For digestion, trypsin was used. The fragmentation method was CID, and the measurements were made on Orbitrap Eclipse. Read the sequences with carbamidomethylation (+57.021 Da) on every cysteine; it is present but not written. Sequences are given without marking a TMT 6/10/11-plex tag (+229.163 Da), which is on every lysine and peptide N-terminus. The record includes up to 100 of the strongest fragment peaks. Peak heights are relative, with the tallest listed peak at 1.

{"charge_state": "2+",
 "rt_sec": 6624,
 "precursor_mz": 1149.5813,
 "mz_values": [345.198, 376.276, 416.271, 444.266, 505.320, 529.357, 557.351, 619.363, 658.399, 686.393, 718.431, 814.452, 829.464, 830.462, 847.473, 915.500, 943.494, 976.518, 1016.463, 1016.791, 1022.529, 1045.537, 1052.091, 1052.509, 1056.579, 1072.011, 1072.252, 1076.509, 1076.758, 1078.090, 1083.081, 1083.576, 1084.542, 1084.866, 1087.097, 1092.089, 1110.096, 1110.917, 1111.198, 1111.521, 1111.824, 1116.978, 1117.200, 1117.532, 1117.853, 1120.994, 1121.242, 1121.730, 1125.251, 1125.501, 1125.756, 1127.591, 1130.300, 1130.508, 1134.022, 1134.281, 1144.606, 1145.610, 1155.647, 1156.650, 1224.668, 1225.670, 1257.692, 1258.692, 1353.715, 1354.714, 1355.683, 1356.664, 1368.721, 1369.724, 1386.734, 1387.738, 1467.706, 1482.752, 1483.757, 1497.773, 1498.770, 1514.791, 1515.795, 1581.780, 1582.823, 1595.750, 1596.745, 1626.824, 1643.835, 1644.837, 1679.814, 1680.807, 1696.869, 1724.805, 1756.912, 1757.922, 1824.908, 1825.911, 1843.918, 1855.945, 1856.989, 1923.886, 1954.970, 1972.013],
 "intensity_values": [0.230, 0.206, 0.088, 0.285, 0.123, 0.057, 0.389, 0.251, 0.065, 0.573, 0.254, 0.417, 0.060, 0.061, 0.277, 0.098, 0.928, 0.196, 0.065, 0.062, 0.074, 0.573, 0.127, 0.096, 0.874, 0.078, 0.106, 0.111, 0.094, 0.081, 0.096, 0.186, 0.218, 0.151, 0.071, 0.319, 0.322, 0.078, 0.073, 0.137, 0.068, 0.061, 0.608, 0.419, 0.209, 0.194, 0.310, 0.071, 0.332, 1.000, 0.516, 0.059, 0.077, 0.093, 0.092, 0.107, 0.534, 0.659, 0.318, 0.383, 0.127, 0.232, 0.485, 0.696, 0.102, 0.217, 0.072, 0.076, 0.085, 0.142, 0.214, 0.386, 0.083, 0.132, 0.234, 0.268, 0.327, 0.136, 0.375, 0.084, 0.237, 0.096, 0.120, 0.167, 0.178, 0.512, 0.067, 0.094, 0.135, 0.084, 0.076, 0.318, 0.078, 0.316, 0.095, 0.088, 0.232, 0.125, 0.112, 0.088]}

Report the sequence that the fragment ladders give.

The precursor appears at m/z 1149.5813 with charge 2+; its neutral mass is 2297.148 Da.

The y-ion series, read from the C-terminus, with a start of 19.018 (water plus a proton):
y1 376.276: +357.258 = K(+229.16)
y2 505.320: +129.044 = E
y3 619.363: +114.043 = N
y4 718.431: +99.068 = V
y5 847.473: +129.042 = E
y6 976.518: +129.045 = E
Step from the last y ion to MH+: 1321.64 = a stretch that the mass alone does not identify

b ladder as read from the N-terminus, with a proton (1.007) as the base:
b1 345.198: +344.191 = D with the terminal +229.16
b2 444.266: +99.068 = V
b3 557.351: +113.085 = L/I
b4 686.393: +129.042 = E
b5 814.452: +128.059 = Q
b6 943.494: +129.042 = E
b7 1056.579: +113.085 = L/I
b8 1155.647: +99.068 = V
b? 1679.814: +524.167 = a stretch that the mass alone does not identify
Step from the final b ion to the whole peptide (MH+ - H2O): 600.33 = a stretch that the mass alone does not identify

Across the two ladders, b 1155.647 to the complement of y 976.518: 167.00 = S(+79.97)

Peptide match DVIEQEIVS[+79.9663]EEVNEK; calc. mass 2297.145 Da. Note that the steps do not separate L from I.

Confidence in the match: 99%
Labelled peaks: 376.276 = y1, 505.320 = y2, 619.363 = y3, 718.431 = y4, 847.473 = y5, 976.518 = y6, 345.198 = b1, 444.266 = b2, 557.351 = b3, 686.393 = b4, 814.452 = b5, 943.494 = b6, 1056.579 = b7, 1155.647 = b8, 1679.814 = b12, 829.464 = y5-H2O, 1045.537 = y7-H3PO4, 1125.501 = y7-H2O, 1144.606 = y8-H3PO4, 1257.692 = y9-H3PO4, 1386.734 = y10-H3PO4, 1514.791 = y11-H3PO4, 1595.750 = y11-NH3, 1643.835 = y12-H3PO4, 1756.912 = y13-H3PO4, 1224.668 = b9-H3PO4, 1353.715 = b10-H3PO4, 1482.752 = b11-H3PO4, 1824.908 = b14-H3PO4, 416.271 = a2, 529.357 = a3, 658.399 = a4, 915.500 = a6, 830.462 = y5-H2O isotope, 1145.610 = y8-H3PO4 isotope, 1156.650 = b8 isotope, 1258.692 = y9-H3PO4 isotope, 1483.757 = b11-H3PO4 isotope, 1596.745 = y11-NH3 isotope, 1680.807 = b12 isotope